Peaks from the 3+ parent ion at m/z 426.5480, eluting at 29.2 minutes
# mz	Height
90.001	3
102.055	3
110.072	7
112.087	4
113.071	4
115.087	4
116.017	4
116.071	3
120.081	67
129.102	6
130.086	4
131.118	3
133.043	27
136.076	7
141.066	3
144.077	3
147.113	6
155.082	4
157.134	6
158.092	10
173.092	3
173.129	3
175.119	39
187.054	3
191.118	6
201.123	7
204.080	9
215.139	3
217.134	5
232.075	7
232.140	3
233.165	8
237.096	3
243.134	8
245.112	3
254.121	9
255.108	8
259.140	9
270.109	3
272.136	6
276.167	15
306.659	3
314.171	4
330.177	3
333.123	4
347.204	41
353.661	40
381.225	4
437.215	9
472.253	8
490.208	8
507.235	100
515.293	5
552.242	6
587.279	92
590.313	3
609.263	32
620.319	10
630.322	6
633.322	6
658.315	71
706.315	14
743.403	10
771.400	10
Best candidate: DRVTDALC[+57.0215]ATR (99%)
Modified residues: carbamidomethylation on C8 | Chemical formula: C50H88N18O19S | Precursor error: +2.2 ppm | Intensity explained: 63% | Backbone bonds with an ion: 8 of 10 | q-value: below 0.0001 | Stretches of unproven order: D1-R2, V3-T4
Identified fragments:
507.235,y4
587.279,b5
658.315,b6
347.204,y3
175.119,y1
133.043,immonium C(cam)
276.167,y2
771.400,b7
158.092,y1-NH3
743.403,a7
620.319,y5
204.080,internal C[+57.0215]A-CO
254.121,y4^2+
259.140,y2-NH3
255.108,b2-NH3
490.208,y4-NH3
472.253,b4
232.075,internal C[+57.0215]A
201.123,internal VT
630.322,a6
272.136,b2
333.123,internal C[+57.0215]AT
112.087,immonium R-NH3
155.082,internal AT-H2O
330.177,y3-NH3
173.092,internal AT
173.129,internal VT-CO
Apparently also in the isolation window: FPGDFDR, charge 2, m/z 427.20; its peaks: y3 437.215, y4 552.242, y5 609.263, y6 706.315

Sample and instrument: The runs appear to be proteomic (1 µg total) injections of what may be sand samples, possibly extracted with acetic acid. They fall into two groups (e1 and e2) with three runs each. The peptides result from digestion with trypsin. Peptide fragmentation: HCD.